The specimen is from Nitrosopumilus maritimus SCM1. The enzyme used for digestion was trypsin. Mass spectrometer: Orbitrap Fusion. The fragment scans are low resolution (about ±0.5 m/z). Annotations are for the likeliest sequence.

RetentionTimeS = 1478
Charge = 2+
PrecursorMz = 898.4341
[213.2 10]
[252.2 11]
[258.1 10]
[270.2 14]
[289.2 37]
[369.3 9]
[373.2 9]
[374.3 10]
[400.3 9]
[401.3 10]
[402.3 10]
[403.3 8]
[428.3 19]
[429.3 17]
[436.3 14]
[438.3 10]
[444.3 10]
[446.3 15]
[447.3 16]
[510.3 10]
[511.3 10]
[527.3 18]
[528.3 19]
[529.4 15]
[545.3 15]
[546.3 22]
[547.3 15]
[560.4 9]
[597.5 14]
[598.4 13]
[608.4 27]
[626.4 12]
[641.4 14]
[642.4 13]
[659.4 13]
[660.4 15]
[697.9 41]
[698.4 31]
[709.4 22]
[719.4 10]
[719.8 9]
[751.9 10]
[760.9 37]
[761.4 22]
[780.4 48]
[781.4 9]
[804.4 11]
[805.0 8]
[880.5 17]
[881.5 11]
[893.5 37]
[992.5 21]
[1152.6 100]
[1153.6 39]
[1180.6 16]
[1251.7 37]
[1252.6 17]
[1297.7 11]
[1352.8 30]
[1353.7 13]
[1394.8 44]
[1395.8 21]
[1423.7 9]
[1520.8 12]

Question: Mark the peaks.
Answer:
| m/z | ion |
|---|---|
| 258.1 | b3-H2O |
| 373.2 | b4 |
| 436.3 | y4 |
| 444.3 | b5 |
| 447.3 | y9++ |
| 527.3 | b6-H2O |
| 545.3 | b6 |
| 608.4 | y6 |
| 626.4 | b7-H2O |
| 709.4 | y7 |
| 760.9 | y15++ |
| 780.4 | y8 |
| 781.4 | y8 isotope |
| 804.4 | b8 |
| 893.5 | y9 |
| 992.5 | y10 |
| 1152.6 | y11 |
| 1153.6 | y11 isotope |
| 1251.7 | y12 |
| 1252.6 | y12 isotope |
| 1352.8 | y13 |
| 1353.7 | y13 isotope |
| 1423.7 | y14 |
| 1520.8 | y15 |

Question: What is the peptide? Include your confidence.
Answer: TSSPATVC[Carbamidomethyl]VIATGDMGTK (secure, 99%)

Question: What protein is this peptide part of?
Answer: Large ribosomal subunit protein uL1 (rpl1, A9A579), residues 53 to 70.